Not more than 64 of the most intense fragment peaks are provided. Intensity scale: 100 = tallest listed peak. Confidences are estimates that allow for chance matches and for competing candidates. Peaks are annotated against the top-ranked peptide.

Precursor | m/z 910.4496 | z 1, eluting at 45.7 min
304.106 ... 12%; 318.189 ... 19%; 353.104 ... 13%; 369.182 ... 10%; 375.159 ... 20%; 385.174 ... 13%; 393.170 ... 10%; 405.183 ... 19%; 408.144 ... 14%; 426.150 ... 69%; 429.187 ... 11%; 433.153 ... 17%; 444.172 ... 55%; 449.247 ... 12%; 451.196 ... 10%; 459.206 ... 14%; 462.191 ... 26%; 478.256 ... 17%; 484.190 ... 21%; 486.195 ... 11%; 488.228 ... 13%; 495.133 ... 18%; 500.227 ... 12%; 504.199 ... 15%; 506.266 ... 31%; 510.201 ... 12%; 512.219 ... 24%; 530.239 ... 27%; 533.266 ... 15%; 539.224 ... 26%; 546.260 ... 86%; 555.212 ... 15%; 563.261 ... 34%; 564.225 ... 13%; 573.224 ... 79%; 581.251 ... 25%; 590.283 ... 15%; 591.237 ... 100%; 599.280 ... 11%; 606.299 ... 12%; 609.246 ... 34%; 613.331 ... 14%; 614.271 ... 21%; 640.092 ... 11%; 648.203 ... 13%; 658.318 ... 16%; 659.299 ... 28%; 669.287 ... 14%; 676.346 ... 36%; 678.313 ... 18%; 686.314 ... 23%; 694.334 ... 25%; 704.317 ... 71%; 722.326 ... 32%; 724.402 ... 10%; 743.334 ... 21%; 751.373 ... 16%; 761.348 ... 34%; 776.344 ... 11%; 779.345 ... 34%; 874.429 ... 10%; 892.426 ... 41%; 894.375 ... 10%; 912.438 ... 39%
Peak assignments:
405.18	y4
676.35	y7
449.25	b4
506.27	b5
563.26	b6
678.31	b7
779.35	b8
658.32	y7-H2O
488.23	b5-H2O
761.35	b8-H2O
478.26	a5
892.43	p-H2O
ID: AYLTGGDTI, more likely than not, 65%; or SLFTGDTLG, less likely, 20%; or SFLGTSGEL, less likely, 10%
Different peptides fit this precursor.
Observed mass: 909.442 Da

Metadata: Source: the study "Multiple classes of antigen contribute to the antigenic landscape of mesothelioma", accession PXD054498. The biological source of the sample is Homo sapiens. Experimental condition: material: pleural effusion cells; clinical group: epithelioid malignant pleural mesothelioma; extract: HLA class I peptides (W6/32 immunoprecipitation). Data were acquired on peptides that had not been treated with a protease. Mass spectrometer used: Bruker Daltonics timsTOF series.